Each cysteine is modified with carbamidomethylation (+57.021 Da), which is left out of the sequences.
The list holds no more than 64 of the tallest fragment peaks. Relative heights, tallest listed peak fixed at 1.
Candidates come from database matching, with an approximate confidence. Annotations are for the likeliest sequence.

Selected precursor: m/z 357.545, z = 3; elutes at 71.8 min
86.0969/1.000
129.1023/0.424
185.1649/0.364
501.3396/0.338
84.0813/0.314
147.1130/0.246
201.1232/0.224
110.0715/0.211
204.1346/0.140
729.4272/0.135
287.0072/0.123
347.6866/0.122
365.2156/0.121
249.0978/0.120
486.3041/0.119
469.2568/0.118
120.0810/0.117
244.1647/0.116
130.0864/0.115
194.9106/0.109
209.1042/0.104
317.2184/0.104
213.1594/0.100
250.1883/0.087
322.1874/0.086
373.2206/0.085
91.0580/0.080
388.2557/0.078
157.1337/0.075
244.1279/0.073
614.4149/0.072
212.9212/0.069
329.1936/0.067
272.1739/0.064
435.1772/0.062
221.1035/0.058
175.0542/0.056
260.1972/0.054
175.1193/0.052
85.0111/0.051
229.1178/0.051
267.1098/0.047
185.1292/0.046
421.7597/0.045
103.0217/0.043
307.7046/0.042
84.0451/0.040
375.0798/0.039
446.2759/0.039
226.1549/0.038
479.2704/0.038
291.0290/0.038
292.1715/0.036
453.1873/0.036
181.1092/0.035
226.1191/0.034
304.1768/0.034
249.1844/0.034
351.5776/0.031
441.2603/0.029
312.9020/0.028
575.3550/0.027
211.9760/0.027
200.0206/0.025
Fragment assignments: 175.1193 -> y1, 272.1739 -> y2, 373.2206 -> y3, 486.3041 -> y4, 307.7046 -> y5 2+, 729.4272 -> y6, 365.2156 -> y6 2+, 421.7597 -> y7 2+, 479.2704 -> y8 2+, 229.1178 -> b2, 201.1232 -> a2, 84.0813 -> immonium K-NH3, 86.0969 -> immonium L/I
Proposed sequence: IDIN(deam)KITPR (99%)
Elemental formula: C47H83N13O15; Bonds covered: 8 of 8; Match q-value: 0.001; Protein: Formate--tetrahydrofolate ligase (fhs, Q99TD2); Protein's organism: Staphylococcus aureus; Measured neutral mass: 1069.613 Da; Residues the ladder does not order: none

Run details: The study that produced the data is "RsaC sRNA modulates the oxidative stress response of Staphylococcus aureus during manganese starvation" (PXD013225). This one is from Staphylococcus aureus. Recorded for this sample: material: cytoplasmic proteins; method: label-free nanoLC-MS/MS. Enzymatic digestion was performed using trypsin.